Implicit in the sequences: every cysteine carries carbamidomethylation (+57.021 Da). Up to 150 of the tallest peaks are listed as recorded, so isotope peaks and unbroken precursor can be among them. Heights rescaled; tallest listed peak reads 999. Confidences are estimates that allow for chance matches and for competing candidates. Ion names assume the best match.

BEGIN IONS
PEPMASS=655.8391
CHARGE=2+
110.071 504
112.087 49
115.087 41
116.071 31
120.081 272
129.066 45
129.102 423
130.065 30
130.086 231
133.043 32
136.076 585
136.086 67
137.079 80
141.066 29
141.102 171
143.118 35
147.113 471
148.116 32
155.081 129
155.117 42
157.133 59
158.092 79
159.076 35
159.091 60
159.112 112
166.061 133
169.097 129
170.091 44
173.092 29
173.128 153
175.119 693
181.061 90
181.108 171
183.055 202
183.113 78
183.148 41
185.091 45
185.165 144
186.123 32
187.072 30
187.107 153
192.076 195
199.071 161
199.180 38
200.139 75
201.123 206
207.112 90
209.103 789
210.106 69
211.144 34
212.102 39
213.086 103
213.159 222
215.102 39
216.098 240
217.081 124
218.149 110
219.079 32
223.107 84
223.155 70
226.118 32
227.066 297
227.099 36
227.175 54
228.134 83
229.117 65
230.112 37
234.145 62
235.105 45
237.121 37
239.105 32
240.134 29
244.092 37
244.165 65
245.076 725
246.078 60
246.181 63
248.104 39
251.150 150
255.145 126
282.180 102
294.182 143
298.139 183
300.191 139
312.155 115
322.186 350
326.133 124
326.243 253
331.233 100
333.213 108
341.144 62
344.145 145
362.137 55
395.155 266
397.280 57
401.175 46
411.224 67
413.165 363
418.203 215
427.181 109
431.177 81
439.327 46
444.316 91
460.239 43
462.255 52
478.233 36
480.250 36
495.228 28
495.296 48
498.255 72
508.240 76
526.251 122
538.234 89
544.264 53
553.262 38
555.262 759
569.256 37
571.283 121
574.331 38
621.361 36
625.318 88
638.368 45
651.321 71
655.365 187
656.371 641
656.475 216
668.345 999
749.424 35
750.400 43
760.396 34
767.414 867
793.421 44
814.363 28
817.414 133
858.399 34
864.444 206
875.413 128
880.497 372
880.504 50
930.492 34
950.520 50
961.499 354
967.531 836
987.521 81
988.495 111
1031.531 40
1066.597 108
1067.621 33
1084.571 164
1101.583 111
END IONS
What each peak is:
175.119	y1
418.203	y3
555.262	y4
668.345	y5
767.414	y6
880.497	y7
967.531	y8
1066.597	y9
245.076	b2
344.145	b3
431.177	b4
544.264	b5
158.092	y1-NH3
401.175	y3-NH3
538.234	y4-NH3
651.321	y5-NH3
227.066	b2-H2O
326.133	b3-H2O
413.165	b4-H2O
526.251	b5-H2O
625.318	b6-H2O
217.081	a2
159.112	int(VS-CO)
169.097	int(VS-H2O)
173.128	int(SL-CO)
183.113	int(SL-H2O)
185.165	int(LV-CO)
187.107	int(VS)
201.123	int(SL)
213.159	int(LV)
215.102	int(DV)
216.098	int(QD-CO)
223.155	int(LH-CO)
244.092	int(QD)
251.150	int(LH)
282.180	int(VSL-H2O)
300.191	int(VSL)
326.243	int(LVL)
110.071	H immonium
112.087	R-NH3 immonium
246.078	b2 isotope
Proposed peptide: EDVSLVLHQDR, probability 99%
Theoretical neutral mass: 1309.6626 Da; Precursor error: +0.8 ppm; Matched intensity: 47%; Backbone bonds with an ion: 8 of 10; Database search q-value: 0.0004; Order taken from the database: E1-D2, Q9-D10

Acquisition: Species in the dataset: Spodoptera frugiperda and Trichoplusia ni. Conditions of this sample: strain: Sf21; material: cells; extract: tryptic peptides, high pH reversed-phase prefractionated; method: MaxQuant Andromeda peak list, HCD FTMS. Proteolysis was carried out with trypsin. Note that fragments of known charge are reported as if singly charged.